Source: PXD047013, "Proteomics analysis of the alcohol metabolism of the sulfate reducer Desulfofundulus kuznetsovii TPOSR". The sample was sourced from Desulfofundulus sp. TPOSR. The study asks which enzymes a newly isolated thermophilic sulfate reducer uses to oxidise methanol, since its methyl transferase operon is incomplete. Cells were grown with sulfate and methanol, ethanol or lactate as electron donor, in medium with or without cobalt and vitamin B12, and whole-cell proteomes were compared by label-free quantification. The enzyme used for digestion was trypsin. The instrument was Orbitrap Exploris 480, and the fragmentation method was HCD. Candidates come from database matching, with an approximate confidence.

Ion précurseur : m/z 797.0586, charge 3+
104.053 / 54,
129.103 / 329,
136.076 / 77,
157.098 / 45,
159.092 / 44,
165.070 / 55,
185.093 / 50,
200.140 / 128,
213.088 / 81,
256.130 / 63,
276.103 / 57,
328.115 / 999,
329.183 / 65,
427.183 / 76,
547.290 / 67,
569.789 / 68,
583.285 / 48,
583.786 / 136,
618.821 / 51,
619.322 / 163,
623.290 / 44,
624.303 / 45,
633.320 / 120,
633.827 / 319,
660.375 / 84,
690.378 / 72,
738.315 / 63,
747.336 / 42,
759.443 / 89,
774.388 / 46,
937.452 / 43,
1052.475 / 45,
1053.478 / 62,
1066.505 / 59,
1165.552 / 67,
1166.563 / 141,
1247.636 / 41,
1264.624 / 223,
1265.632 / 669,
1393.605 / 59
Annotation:
mz,ion
759.443,y8+
633.827,y13++
690.378,y14++
276.103,b2+
129.103,y1-H2O+
200.140,y2-H2O+
329.183,y3-NH3+
774.388,y15-H2O++
104.053,imm(M)
136.076,imm(Y)
159.092,imm(W)
Assignment: M[+15.9949]QGYNTLWLPGTDHAGIATQAK
How sure: possible
Measured neutral mass: 2388.154 Da